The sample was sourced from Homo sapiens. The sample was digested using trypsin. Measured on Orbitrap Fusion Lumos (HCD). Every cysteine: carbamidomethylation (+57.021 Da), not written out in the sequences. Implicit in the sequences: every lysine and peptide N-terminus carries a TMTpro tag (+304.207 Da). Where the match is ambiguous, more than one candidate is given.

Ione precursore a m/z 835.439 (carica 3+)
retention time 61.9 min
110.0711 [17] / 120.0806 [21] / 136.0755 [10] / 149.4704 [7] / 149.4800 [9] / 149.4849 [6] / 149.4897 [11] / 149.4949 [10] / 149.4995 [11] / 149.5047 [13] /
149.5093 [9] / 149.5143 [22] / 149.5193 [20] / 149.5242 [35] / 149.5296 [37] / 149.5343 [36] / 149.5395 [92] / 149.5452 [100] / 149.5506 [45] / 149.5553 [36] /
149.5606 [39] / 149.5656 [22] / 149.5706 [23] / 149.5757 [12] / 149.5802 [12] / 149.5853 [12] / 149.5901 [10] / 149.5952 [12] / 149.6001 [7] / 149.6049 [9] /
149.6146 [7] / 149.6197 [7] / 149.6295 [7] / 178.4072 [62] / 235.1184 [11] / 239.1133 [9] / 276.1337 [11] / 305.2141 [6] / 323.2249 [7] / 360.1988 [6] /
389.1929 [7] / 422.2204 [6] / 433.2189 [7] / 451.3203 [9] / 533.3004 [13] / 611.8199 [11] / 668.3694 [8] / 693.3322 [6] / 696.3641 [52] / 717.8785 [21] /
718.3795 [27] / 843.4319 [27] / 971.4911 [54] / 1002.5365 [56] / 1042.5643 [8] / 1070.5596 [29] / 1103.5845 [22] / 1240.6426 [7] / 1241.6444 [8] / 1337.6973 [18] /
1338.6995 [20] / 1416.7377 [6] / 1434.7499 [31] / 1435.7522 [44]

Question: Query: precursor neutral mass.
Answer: It comes to 2503.295 Da, via (m/z − 1.00728) × 3.

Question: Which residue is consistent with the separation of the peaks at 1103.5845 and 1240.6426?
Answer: It works out to 137.0581, which fits histidine (H) (residue mass 137.0589).

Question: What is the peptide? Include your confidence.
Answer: GNGYFQVPPHTPVIFGEAGGR, probability 0.99

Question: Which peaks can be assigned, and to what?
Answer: 110.07: Imm-H | 120.08: Imm-F | 136.08: Imm-Y | 305.21: cleaved tag | 360.20: y4 | 433.22: internal-PPHT | 533.30: b3 | 611.82: y12-H2O²⁺ | 668.37: a4 | 693.33: y7 | 696.36: b4 | 717.88: y14²⁺ | 718.38: y14²⁺ iso1 | 843.43: b5 | 971.49: b6 | 1002.54: y10 | 1042.56: a7 | 1070.56: b7 | 1103.58: y11 | 1240.64: y12 | 1241.64: y12 iso1 | 1337.70: y13 | 1338.70: y13 iso1 | 1416.74: y14-H2O | 1434.75: y14 | 1435.75: y14 iso1

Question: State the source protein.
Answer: WD repeat-containing protein 48 (WDR48, Q8TAF3), residues 503 to 523.

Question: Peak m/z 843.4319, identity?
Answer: The ion at m/z 843.4319 is b5, corresponding to the first 5 residues (GNGYF), charge 1+.

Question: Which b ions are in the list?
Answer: b3, b4, b5, b6 and b7.

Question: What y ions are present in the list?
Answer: y4, y7, y10, y11, y12, y13 and y14.